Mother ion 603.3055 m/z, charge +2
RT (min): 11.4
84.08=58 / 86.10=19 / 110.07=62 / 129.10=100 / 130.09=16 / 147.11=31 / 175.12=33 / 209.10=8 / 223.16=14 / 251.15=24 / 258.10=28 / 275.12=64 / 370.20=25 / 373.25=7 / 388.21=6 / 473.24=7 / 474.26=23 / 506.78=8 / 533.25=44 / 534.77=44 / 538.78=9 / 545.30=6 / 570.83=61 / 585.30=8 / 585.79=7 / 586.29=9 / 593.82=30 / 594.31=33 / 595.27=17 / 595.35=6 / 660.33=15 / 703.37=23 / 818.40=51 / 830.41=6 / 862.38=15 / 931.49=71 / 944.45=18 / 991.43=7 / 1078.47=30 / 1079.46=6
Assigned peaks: 86.10 imm. L/I | 110.07 imm. H | 175.12 y1 | 223.16 internal HL-CO | 251.15 internal HL | 275.12 b2 | 370.20 b3-H2O | 388.21 b3 | 474.26 y4 | 534.77 y10²⁺ | 545.30 y5 | 594.31 p-H2O²⁺ | 703.37 y7 | 818.40 y8 | 931.49 y9
Possible peptides:
1. HHLN[Deamidated]GTATTPR, 99%
PTMs: deamidation on N4 | Formula: C50H80N18O17 | Theoretical neutral mass: 1204.5949 Da | Precursor mass error: +1.3 ppm | Backbone bonds with an ion: 7 of 10

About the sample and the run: Proteolytic enzyme: trypsin.